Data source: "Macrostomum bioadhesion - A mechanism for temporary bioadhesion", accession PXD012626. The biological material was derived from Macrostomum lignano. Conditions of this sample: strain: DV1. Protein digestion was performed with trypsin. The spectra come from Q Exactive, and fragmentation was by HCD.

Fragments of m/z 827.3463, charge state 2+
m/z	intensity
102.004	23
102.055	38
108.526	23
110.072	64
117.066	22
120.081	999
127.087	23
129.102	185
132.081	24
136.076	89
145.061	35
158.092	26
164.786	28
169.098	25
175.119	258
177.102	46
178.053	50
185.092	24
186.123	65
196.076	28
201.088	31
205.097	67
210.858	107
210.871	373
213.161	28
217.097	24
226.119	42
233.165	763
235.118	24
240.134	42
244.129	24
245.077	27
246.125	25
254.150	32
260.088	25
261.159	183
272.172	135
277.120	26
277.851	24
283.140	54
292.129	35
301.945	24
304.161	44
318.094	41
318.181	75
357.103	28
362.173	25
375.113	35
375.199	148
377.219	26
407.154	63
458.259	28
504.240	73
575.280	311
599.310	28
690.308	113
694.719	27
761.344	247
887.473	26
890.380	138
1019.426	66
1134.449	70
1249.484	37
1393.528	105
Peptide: LFGSDDEEADAEAER (0.99)
Modified residues: none
Molecular formula: C67H100N18O31
Matched intensity: 69%
Specificity: one end was not made by the enzyme
Residues the ladder does not order: L1-F2
Explained peaks: 102.055 (immonium E), 117.066 (int. GS-CO), 120.081 (immonium F), 145.061 (int. GS), 158.092 (y1-NH3), 175.119 (y1), 177.102 (int. FG-CO), 201.088 (int. EA), 205.097 (int. FG), 233.165 (a2), 245.077 (int. DE), 260.088 (int. GSD), 261.159 (b2), 292.129 (int. FGS), 304.161 (y2), 318.094 (int. SDD), 318.181 (b3), 375.113 (int. GSDD), 375.199 (y3), 407.154 (int. FGSD), 504.240 (y4), 575.280 (y5), 690.308 (y6), 761.344 (y7), 890.380 (y8), 1019.426 (y9), 1134.449 (y10), 1249.484 (y11), 1393.528 (y13)